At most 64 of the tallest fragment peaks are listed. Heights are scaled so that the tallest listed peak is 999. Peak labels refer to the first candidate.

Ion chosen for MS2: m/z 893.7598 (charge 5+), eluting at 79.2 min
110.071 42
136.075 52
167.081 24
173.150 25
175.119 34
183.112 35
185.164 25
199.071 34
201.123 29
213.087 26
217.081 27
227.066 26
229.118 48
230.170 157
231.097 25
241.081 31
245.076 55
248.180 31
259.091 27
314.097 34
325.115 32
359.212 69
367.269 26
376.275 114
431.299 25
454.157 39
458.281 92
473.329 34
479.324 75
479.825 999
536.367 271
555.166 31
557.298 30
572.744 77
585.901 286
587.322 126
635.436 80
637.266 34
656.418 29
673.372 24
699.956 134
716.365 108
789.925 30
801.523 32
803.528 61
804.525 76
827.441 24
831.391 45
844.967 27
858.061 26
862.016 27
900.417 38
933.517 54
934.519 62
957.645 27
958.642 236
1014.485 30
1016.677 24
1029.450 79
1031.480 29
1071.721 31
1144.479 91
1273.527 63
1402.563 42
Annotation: 376.275 = y1, 367.269 = y2^2, 431.299 = y3^2, 958.642 = y4, 479.825 = y4^2, 1071.721 = y5, 536.367 = y5^2, 585.901 = y6^2, 635.436 = y7^2, 699.956 = y8^2, 359.212 = b1, 458.281 = b2, 587.322 = b3, 716.365 = b4, 831.391 = b5, 900.417 = b6-98, 1029.450 = b7-98, 1144.479 = b8-98, 1273.527 = b9-98, 1402.563 = b10-98, 201.123 = internal-VE-28, 217.081 = internal-ED-28, 227.066 = internal-ED-18, 229.118 = internal-VE, 231.097 = internal-EE-28, 241.081 = internal-EE-18, 245.076 = internal-ED, 259.091 = internal-EE, 230.170 = tag ion
Match: (+229.16)-EVEEDS(+79.97)EDEEM(+15.99)S(+79.97)EDEEDDS(+79.97)S(+79.97)GEEVVIPQK(+229.16)K(+229.16) - almost certain, 98%
PTMs: a TMT 6/10/11-plex tag on the N-terminus, phosphorylation on S6, oxidation on M11, phosphorylation on S12, phosphorylation on S19, phosphorylation on S20, a TMT 6/10/11-plex tag on K29 and a TMT 6/10/11-plex tag on K30; Molecular formula: C161[13C]12H277N36[15N]3O87P4S; Explained intensity: 72%; Backbone bonds with an ion: 13 of 29; Species: Homo sapiens

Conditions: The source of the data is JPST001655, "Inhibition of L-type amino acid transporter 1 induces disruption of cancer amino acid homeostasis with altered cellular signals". This one is from Homo sapiens. Sample details: material: biliary tract cancer cells; strain: KKU-100; time: 15 min; extract: Fe(III)-IMAC phosphopeptide enrichment. The proteins underwent trypsin digestion. MS used: Q Exactive.